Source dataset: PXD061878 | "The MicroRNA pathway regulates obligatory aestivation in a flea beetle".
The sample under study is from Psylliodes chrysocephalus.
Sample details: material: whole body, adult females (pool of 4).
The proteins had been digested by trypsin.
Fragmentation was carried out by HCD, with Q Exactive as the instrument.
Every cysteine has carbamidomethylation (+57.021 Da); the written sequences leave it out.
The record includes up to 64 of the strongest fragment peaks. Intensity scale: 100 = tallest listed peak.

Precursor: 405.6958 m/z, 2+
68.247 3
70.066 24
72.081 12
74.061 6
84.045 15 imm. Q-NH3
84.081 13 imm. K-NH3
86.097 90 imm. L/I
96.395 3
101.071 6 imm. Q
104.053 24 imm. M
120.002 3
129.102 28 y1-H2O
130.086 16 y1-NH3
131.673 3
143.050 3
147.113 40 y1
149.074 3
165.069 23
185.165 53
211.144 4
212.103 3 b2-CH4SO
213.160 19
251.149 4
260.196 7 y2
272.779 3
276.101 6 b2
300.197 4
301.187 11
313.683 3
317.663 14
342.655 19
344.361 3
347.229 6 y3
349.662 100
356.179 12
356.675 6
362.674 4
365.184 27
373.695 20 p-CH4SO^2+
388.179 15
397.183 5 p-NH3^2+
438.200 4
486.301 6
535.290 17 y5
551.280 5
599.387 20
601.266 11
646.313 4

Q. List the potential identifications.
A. M[+15.9949]QGMSIK
ID confidence: highly likely, 95%

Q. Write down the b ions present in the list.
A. b2.

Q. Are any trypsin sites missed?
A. No.

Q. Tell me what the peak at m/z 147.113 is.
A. The annotation at m/z 147.113 is y1, which stands for the last residue (K), charge 1+.